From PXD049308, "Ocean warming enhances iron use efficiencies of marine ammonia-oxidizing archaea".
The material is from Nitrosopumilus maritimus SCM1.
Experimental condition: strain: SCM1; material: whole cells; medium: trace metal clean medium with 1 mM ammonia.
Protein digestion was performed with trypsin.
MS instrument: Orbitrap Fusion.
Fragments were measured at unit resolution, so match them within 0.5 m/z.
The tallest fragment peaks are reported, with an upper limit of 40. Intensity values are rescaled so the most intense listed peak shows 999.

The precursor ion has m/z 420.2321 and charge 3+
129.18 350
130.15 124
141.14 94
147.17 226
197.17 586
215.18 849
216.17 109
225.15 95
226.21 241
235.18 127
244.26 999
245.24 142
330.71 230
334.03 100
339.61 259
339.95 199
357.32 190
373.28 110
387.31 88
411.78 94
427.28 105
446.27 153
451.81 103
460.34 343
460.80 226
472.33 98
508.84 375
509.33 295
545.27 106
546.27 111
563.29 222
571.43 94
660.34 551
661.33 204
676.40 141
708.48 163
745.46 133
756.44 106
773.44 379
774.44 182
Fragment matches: 244.26 [y2], 215.18 [a2], 129.18 [y1-H2O], 460.34 [y8^2], 226.21 [y2-H2O or b2-NH3], 147.17 [y1], 357.32 [y3], 708.48 [y6], 472.33 [y4], 225.15 [b2-H2O], 411.78 [y7^2], 571.43 [y5]
Peptide: ELPPNHVDIPK
Estimated probability: 99%
Modifications: none
Formula: C57H91N15O17
Theoretical neutral mass: 1257.6717 Da
Precursor mass error: +2.2 ppm
Explained intensity: 40%
Backbone bonds with an ion: 8 of 10
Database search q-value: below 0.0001
From protein: Blue (Type 1) copper domain protein (Nmar_0815, A9A5K0)
Protein positions: 432-442
Precursor neutral mass: 1257.674 Da
Stretches of unproven order: E1-P3